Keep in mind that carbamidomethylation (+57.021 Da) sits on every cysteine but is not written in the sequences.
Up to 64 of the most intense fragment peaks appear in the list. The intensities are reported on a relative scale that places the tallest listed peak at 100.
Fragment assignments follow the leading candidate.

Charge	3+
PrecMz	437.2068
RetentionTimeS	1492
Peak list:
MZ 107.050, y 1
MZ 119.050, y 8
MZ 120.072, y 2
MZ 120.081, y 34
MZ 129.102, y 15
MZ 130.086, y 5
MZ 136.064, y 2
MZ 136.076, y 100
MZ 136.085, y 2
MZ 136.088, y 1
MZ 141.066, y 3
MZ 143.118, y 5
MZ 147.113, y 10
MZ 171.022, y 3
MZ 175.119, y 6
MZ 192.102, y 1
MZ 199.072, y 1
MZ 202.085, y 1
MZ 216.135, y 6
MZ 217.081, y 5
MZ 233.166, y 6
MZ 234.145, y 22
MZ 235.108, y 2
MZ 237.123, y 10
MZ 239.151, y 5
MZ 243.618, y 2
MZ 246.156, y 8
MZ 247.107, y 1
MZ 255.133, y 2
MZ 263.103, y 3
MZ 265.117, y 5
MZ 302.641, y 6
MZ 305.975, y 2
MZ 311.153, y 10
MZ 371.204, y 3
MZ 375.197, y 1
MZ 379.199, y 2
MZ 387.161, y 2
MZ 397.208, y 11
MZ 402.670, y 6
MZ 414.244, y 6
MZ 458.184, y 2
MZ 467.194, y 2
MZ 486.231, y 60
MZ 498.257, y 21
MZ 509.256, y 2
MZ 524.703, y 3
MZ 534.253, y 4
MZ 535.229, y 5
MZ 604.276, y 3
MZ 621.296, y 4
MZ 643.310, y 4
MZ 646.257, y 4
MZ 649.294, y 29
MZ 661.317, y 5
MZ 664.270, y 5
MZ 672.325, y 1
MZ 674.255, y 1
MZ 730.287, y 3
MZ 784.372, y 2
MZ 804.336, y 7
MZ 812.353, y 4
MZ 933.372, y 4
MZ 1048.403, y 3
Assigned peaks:
147.11 → y1 +K
234.15 → y2 +S
397.21 → y3 +Y
498.26 → y4 +T
661.32 → y5 +Y
371.20 → b3 +VRD
486.23 → b4 +D
243.62 → b4(2+)
649.29 → b5 +Y
812.35 → b6 +Y
129.10 → y1-H2O
130.09 → y1-NH3
216.14 → y2-H2O
379.20 → y3-H2O
643.31 → y5-H2O
239.15 → b2-NH3
120.08 → b2-NH3(2+)
235.11 → b4-NH3(2+)
621.30 → a5
237.12 → internal-YT-CO
247.11 → internal-YT-H2O
265.12 → internal-YT
387.16 → internal-RDD
136.08 → Y immonium
Rank 1: VRDDYYTYSK
Estimated confidence: 99%
PTMs: none
Mass error: -0.0 ppm
Intensity explained: 72%
Bond coverage: 7 of 9
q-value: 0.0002
From protein: Membrane protein (CD630_19280, Q187N9)
Location: 63-72
Protein's organism: Clostridioides difficile
Precursor neutral mass: 1308.599 Da

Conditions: Sample: Clostridioides difficile 630. Experimental condition: strain: 630; material: spores; extract: total spore proteins, urea 8 M. Proteolytic enzyme: trypsin. The peptide ions were fragmented by HCD; the mass spectrometer was Q Exactive HF.